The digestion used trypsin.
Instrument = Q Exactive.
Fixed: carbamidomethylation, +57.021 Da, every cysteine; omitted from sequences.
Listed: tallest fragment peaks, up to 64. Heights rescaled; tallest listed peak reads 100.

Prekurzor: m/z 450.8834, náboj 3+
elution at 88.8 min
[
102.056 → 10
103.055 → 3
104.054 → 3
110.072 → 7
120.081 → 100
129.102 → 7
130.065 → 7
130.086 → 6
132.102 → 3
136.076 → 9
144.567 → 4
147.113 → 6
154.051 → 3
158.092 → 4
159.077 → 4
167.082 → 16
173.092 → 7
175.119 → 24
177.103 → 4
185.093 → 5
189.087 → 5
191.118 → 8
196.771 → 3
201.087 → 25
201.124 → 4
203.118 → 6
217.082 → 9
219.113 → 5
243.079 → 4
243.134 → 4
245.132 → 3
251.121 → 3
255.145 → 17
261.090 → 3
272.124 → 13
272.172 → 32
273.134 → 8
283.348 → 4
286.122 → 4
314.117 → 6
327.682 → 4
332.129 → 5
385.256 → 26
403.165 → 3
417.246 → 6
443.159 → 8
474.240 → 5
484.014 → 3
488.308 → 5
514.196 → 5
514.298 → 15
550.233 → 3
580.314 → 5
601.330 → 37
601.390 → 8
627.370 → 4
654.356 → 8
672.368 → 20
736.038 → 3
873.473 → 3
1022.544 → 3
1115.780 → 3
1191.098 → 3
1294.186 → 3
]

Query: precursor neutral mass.
Evaluating 3 × (m/z − 1.00728) gives 1349.628 Da.

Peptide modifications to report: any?
No, there is none to report.

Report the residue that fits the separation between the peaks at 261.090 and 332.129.
Between the peaks lies a gap of 71.039, matching alanine (A), for which the residue mass is 71.037.

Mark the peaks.
175.119 y1 +R, 272.172 y2 +P, 385.256 y3 +I, 514.298 y4 +E, 601.330 y5 +S, 672.368 y6 +A, 261.090 b2 +EM, 332.129 b3 +A, 158.092 y1-17, 255.145 y2-17, 654.356 y6-18, 327.682 y6-18(2+), 243.079 b2-18, 314.117 b3-18, 443.159 b4-18, 514.196 b5-18, 102.056 a1, 159.077 int AS, 173.092 int AE-28, 189.087 int SE-28, 191.118 int AF-28, 201.087 int AE, 217.082 int SE, 219.113 int AF, 243.134 int EI, 272.124 int AEA, 403.165 int MAEA, 104.054 immonium M, 120.081 immonium F

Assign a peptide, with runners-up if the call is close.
{"EMAEAFASEIPR": 0.99}

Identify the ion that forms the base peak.
The ion immonium F gives the peak at m/z 120.081; it corresponds to the immonium ion of phenylalanine.

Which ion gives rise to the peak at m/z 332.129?
m/z 332.129 is identified as b3, representing the first 3 residues (EMA), charge 1+.

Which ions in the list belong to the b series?
b2 and b3.